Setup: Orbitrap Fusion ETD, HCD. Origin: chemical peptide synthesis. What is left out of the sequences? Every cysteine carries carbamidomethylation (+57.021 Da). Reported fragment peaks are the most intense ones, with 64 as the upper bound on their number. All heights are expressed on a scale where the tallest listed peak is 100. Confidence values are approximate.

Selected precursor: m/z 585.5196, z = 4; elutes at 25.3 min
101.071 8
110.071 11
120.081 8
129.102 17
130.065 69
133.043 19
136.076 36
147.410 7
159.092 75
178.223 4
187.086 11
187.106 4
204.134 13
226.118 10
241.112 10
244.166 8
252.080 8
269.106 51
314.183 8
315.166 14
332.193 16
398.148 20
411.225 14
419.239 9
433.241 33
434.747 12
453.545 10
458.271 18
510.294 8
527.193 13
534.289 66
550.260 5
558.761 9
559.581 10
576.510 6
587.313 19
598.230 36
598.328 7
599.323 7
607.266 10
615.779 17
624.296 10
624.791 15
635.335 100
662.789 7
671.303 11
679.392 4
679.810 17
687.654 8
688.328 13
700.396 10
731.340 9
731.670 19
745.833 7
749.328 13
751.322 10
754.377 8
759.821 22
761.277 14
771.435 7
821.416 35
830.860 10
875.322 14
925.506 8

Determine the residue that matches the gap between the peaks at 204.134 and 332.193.
Here the gap is 128.059, a match for glutamine (Q) with its residue mass of 128.059.

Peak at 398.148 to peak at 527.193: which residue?
The peaks are 129.045 apart, matching glutamate (E) with residue mass 129.043.

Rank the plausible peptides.
MHEEAYNKLNQCWTTTQGK
Assignment confidence: 99%

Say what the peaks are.
635.335 y6 | 159.092 immonium W | 534.289 y5 | 269.106 b2 | 598.230 b5 | 136.076 immonium Y | 821.416 y7 | 433.241 y4 | 759.821 b12(2+) | 398.148 b3 | 133.043 immonium C(cam) | 129.102 y1-18 | 615.779 b10(2+) | 679.810 b11(2+) | 332.193 y3 | 315.166 y3-17 | 527.193 b4 | 204.134 y2 | 110.071 immonium H | 671.303 b11-17(2+) | 241.112 a2 | 751.322 b12-17(2+) | 607.266 b10-17(2+) | 453.545 b11(3+) | 558.761 b9(2+) | 101.071 immonium Q | 314.183 y3-18 | 187.106 y2-17

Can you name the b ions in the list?
b2, b3, b4, b5, b9, b10, b11 and b12.